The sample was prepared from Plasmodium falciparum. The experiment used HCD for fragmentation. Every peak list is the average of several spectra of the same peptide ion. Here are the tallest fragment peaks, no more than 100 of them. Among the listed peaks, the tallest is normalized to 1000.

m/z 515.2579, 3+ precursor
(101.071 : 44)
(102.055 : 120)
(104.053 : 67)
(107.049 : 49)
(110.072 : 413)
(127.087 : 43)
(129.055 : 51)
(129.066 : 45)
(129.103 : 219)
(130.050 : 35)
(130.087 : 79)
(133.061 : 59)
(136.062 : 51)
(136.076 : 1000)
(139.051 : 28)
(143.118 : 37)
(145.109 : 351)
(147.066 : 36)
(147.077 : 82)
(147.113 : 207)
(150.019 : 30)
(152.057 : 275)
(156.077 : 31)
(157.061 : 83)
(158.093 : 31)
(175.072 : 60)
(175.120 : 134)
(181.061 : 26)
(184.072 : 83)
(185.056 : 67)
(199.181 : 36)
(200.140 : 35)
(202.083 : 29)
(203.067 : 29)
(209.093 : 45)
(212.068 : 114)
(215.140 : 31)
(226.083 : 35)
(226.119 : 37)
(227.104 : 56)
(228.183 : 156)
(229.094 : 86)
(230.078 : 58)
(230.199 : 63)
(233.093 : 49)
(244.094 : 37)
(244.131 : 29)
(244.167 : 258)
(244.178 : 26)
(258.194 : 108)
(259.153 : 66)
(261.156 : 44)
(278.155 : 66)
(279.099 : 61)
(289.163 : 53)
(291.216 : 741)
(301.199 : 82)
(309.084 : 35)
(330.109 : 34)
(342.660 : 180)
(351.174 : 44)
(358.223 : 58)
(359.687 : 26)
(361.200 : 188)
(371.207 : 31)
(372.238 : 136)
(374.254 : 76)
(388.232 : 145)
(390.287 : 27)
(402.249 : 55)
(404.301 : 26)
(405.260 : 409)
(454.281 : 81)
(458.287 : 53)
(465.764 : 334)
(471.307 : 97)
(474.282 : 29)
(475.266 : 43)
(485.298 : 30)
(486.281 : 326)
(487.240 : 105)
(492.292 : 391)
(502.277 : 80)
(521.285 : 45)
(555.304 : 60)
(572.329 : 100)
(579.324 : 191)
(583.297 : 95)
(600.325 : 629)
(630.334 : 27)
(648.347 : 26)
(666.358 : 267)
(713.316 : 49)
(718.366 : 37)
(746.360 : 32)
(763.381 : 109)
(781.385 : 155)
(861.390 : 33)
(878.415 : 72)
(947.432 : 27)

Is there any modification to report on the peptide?
Yes, this peptide carries an iTRAQ 4-plex tag on the N-terminus and an iTRAQ 4-plex tag on K11.

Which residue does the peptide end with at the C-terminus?
Lysine, symbol K.

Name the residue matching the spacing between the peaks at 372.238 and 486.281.
Here the gap is 114.043, a match for asparagine (N) with its residue mass of 114.043.

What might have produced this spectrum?
[iTRAQ4plex]-INNNYDSSSNK[iTRAQ4plex] (confidence 99%)

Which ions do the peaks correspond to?
imm. Y 136.076; intact tag 145.109; int SS-CO 147.077; int SS-H2O 157.061; int SS 175.072; int SN-H2O 184.072; int DS-H2O 185.056; int SN 202.083; int DS 203.067; int NN 229.094; a1 230.199; b1 258.194; int YD 279.099; y1 291.216; b2 372.238; y2-NH3 388.232; y2 405.260; a3 458.287; y3-H2O 474.282; y3-NH3 475.266; b3 486.281; y3 492.292; a4 572.329; y4 579.324; b4-NH3 583.297; b4 600.325; y5-H2O 648.347; y5 666.358; b5-NH3 746.360; y6 781.385; b6-NH3 861.390; b6 878.415; b7-H2O 947.432

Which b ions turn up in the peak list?
b1, b2, b3, b4 and b6.

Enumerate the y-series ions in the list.
y1, y2, y3, y4, y5 and y6.